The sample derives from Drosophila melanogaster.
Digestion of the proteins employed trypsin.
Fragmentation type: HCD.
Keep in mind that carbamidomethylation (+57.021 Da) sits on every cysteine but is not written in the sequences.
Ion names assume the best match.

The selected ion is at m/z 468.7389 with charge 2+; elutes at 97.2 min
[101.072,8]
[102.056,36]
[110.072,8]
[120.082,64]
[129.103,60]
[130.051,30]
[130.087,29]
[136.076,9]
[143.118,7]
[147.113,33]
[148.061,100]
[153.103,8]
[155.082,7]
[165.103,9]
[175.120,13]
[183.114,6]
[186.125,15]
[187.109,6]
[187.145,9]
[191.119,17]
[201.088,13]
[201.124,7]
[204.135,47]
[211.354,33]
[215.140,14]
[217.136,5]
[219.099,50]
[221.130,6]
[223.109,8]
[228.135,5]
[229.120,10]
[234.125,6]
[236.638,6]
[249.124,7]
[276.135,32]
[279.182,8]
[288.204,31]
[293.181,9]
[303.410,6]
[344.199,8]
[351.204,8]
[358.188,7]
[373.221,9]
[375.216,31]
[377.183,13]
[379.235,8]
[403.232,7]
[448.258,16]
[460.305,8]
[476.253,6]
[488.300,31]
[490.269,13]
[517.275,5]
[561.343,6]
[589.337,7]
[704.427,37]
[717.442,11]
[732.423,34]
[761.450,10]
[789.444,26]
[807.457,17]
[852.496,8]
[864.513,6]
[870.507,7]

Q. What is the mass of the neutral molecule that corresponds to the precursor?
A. 935.463 Da. Working: subtract the proton mass 1.00728 from the m/z, then multiply by 2.

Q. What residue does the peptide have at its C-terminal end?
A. Glutamate, E.

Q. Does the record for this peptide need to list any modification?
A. None to report.

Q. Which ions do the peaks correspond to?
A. y1 +E (148.061), y2 +A (219.099), b2 +LT (215.140), b4 +FQ (490.269), b5 +V (589.337), y1-H2O (130.051), y2-H2O (201.088), b3-H2O (344.199), a2 (187.145), internal-TFQ (377.183), internal-TFQV (476.253), imm Q (101.072), imm E (102.056), imm F (120.082)

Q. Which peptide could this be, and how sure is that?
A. LTFQVEAE
Posterior probability: 0.99
Looks chimeric with: AFRIPFGK (2+), giving y1 (147.113), y2 (204.135), y3 (351.204), b3 (375.216), y4 (448.258), b4 (488.300), y5 (561.343), y6 (717.442), b6 (732.423), b7 (789.444), y7 (864.513)